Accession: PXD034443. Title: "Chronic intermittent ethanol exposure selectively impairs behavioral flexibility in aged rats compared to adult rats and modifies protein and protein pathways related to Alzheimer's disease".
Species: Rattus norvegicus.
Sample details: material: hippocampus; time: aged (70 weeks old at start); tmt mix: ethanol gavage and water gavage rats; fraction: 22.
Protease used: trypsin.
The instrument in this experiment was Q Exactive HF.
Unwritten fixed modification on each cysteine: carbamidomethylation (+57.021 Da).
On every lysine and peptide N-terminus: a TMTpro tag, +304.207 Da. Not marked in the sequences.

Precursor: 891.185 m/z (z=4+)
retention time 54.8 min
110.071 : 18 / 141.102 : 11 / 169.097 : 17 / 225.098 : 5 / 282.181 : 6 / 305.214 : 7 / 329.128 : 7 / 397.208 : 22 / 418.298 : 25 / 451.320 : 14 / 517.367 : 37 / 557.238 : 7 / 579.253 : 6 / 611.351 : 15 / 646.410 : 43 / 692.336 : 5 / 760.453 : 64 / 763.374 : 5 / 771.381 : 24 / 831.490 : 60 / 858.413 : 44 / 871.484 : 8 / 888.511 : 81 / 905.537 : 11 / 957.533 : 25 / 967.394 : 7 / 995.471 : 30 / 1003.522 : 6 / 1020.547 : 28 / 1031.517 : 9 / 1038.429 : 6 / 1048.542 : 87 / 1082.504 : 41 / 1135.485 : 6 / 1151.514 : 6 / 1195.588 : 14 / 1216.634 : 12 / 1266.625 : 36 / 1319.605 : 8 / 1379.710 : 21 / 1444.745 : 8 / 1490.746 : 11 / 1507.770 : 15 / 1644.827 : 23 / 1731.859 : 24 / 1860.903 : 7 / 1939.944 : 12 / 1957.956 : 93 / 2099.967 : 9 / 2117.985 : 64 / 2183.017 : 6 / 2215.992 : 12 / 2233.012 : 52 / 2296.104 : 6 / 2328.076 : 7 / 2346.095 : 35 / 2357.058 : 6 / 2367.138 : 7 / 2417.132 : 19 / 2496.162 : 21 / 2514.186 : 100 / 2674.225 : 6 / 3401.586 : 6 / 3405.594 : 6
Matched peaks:
110.07	immonium H
141.10	int(PA-CO)
169.10	int(PA)
225.10	int(SH)
282.18	int(PAL)
305.21	tag ion
329.13	int(CPA)
397.21	int(PALD)
418.30	b1
451.32	y1
517.37	b2
557.24	int(PALDC)
579.25	int(PESHQ)
611.35	y2
646.41	b3
692.34	int(PESHQI)
760.45	b4
771.38	y3
831.49	b5
858.41	y4
871.48	b6-NH3
888.51	b6
995.47	y5
1020.55	a7
1031.52	b7-NH3
1048.54	b7
1082.50	y6
1195.59	y7
1216.63	b9
1266.63	y8
1379.71	y9
1444.75	b11
1490.75	y10-NH3
1507.77	y10
1644.83	y11
1731.86	y12
1860.90	y13
1939.94	y14-H2O
1957.96	y14
2099.97	y15-H2O
2117.99	y15
2183.02	b17
2215.99	y16-NH3
2233.01	y16
2296.10	b18
2328.08	y17-H2O
2346.10	y17
2367.14	b19
2417.13	y18
2496.16	y19-H2O
2514.19	y19
2674.23	y20
Possible sequences:
* LVENAGCPALDCPESHQIALSHSCCK | 99%
Mods: only the fixed ones
Chemical formula: C136[13C]14H243N39[15N]4O48S4
Theoretical neutral mass: 3560.7130 Da
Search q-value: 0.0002
Residues the ladder does not order: none